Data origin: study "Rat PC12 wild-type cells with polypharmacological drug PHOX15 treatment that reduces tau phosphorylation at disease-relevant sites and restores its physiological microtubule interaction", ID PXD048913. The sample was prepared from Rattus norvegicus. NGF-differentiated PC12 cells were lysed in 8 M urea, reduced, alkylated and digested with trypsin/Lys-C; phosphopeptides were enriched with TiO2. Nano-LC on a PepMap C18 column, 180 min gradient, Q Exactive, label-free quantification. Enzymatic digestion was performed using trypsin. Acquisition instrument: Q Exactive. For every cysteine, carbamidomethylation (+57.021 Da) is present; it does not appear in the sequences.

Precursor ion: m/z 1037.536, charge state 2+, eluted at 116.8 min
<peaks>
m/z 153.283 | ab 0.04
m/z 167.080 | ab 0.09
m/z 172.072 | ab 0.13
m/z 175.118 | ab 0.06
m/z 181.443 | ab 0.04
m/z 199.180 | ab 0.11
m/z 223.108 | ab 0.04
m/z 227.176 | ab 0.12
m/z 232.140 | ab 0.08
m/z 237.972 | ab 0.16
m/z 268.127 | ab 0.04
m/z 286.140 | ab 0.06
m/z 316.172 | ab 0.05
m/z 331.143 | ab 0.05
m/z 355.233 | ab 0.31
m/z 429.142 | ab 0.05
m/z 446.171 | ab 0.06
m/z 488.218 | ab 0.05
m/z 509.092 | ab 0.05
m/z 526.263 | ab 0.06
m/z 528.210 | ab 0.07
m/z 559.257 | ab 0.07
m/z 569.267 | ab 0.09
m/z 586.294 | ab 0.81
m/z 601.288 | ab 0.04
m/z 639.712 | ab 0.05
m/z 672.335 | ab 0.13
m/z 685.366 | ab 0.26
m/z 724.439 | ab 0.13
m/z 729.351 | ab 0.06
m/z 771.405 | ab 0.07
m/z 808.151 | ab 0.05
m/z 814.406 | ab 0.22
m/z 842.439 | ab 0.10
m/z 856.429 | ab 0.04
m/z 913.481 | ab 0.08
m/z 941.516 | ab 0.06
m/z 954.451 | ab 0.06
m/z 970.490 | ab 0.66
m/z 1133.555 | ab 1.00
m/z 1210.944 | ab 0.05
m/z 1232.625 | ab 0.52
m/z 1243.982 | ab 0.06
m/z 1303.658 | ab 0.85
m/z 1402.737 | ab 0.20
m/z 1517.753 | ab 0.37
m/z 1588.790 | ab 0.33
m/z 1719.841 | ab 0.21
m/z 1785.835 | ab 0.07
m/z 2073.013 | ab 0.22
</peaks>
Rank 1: LLQMADVAVYGVEVPGAEGR
Assignment confidence: 99%
Formula: C91H148N24O29S
Matched intensity: 79%
Bonds covered: 15 of 19
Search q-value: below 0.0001
From protein: Arachidonate--CoA ligase (Slc27a4, A6JTS4)
Species: Rattus norvegicus
Neutral mass: 2073.057 Da
Order taken from the database: P15-E18
Identified fragments:
<peaks>
m/z 153.283 | ab 0.04 | label unknown
m/z 167.080 | ab 0.09 | label unknown
m/z 172.072 | ab 0.13 | label unknown
m/z 175.118 | ab 0.06 | label y1
m/z 181.443 | ab 0.04 | label unknown
m/z 199.180 | ab 0.11 | label a2
m/z 223.108 | ab 0.04 | label unknown
m/z 227.176 | ab 0.12 | label b2
m/z 232.140 | ab 0.08 | label y2
m/z 237.972 | ab 0.16 | label unknown
m/z 268.127 | ab 0.04 | label unknown
m/z 286.140 | ab 0.06 | label int(ADV)
m/z 316.172 | ab 0.05 | label unknown
m/z 331.143 | ab 0.05 | label int(QMA)
m/z 355.233 | ab 0.31 | label b3
m/z 429.142 | ab 0.05 | label unknown
m/z 446.171 | ab 0.06 | label int(QMAD)
m/z 488.218 | ab 0.05 | label unknown
m/z 509.092 | ab 0.05 | label unknown
m/z 526.263 | ab 0.06 | label unknown
m/z 528.210 | ab 0.07 | label unknown
m/z 559.257 | ab 0.07 | label unknown
m/z 569.267 | ab 0.09 | label y6-17
m/z 586.294 | ab 0.81 | label y6
m/z 601.288 | ab 0.04 | label unknown
m/z 639.712 | ab 0.05 | label unknown
m/z 672.335 | ab 0.13 | label b6
m/z 685.366 | ab 0.26 | label y7
m/z 724.439 | ab 0.13 | label unknown
m/z 729.351 | ab 0.06 | label unknown
m/z 771.405 | ab 0.07 | label b7
m/z 808.151 | ab 0.05 | label unknown
m/z 814.406 | ab 0.22 | label y8
m/z 842.439 | ab 0.10 | label b8
m/z 856.429 | ab 0.04 | label unknown
m/z 913.481 | ab 0.08 | label y9
m/z 941.516 | ab 0.06 | label b9
m/z 954.451 | ab 0.06 | label unknown
m/z 970.490 | ab 0.66 | label y10
m/z 1133.555 | ab 1.00 | label y11
m/z 1210.944 | ab 0.05 | label unknown
m/z 1232.625 | ab 0.52 | label y12
m/z 1243.982 | ab 0.06 | label unknown
m/z 1303.658 | ab 0.85 | label y13
m/z 1402.737 | ab 0.20 | label y14
m/z 1517.753 | ab 0.37 | label y15
m/z 1588.790 | ab 0.33 | label y16
m/z 1719.841 | ab 0.21 | label y17
m/z 1785.835 | ab 0.07 | label unknown
m/z 2073.013 | ab 0.22 | label unknown
</peaks>